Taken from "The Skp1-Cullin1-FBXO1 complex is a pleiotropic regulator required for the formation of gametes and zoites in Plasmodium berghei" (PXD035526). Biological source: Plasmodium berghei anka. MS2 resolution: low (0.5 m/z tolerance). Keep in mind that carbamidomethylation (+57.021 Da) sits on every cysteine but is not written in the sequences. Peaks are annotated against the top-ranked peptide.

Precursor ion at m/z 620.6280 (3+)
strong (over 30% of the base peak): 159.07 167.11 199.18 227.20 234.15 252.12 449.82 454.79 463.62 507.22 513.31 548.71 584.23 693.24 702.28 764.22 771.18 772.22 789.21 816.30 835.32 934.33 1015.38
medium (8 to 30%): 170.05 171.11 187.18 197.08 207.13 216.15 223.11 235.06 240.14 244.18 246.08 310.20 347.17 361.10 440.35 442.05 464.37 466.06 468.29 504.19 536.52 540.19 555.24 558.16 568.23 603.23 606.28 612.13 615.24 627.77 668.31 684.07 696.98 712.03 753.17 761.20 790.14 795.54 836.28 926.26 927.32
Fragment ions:
y2	234.15
y3	347.17
y4	507.22
y5	606.28
y6	693.24
y7	764.22
y8	835.32
y9	934.33
y10^2+	536.52
y13^2+	696.98
b2	252.12
b3^2+	170.05
b5	555.24
b6	702.28
b7	789.21
b8	926.26
b8^2+	463.62
b9^2+	513.31
b10^2+	548.71
b11^2+	584.23
b12^2+	627.77
y2-H2O	216.15
b8-H2O^2+	454.79
b9-H2O^2+	504.19
b13-H2O^2+	668.31
y14^2+ or a7	761.20
b7 M+1	790.14
y8 M+1	836.28
Candidates: {"HNSESFSHVAASVCLSK": "99%"}
PTMs: only the fixed ones
Monoisotopic mass: 1858.8632 Da
Explained intensity: 53%
Backbone bonds with an ion: 14 of 16
Measured neutral mass: 1858.862 Da
Stretches of unproven order: H1-N2, S16-K17